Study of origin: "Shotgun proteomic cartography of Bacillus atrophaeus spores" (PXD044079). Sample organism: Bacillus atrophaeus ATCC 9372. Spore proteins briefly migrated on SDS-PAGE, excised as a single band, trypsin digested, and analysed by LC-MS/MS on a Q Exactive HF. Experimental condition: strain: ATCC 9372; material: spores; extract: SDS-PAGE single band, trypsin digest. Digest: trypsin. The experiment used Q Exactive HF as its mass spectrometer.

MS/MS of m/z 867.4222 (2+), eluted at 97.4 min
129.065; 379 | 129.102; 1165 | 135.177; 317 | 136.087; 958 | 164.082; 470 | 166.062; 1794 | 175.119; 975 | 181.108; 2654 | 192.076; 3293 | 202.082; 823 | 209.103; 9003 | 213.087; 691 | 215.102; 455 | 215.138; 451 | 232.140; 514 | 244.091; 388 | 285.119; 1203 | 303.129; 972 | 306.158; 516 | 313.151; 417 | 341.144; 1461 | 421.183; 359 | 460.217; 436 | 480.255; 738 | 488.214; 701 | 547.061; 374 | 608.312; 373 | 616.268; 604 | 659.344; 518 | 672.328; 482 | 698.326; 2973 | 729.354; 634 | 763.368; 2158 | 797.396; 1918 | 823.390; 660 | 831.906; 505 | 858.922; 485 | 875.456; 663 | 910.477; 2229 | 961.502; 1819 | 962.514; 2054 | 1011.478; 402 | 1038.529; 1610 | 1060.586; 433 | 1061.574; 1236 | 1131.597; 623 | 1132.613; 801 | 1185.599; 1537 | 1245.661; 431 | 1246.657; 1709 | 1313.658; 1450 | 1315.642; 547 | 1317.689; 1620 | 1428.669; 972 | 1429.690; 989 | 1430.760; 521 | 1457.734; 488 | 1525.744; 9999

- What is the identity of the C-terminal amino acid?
  It is arginine (R).

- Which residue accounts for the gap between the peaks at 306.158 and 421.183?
  The residue matching the gap of 115.025 is aspartate (D), residue mass 115.027.

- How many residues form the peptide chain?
  Length: 15 residues.

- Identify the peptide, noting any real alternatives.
  AHPDQFQLVSMTFGR (confidence 0.99)

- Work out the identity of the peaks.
  y13 1525.744 | b2 209.103 | y6 698.326 | a2 181.108 | y8 910.477 | y13++ 763.368 | y7 797.396 | y9 1038.529 | y10 1185.599 | int(PDQ) 341.144 | y11 1313.658 | y1 175.119 | y12 1428.669 | y4 480.255 | int(PDQF) 488.214 | int(PD) 213.087 | y14-NH3++ 823.390 | int(PDQFQL) 729.354 | int(PDQFQ) 616.268 | b3 306.158 | y2 232.140 | y14++ 831.906 | p-NH3++ 858.922 | b8-H2O++ 460.217 | int(DQ) 244.091 | b4 421.183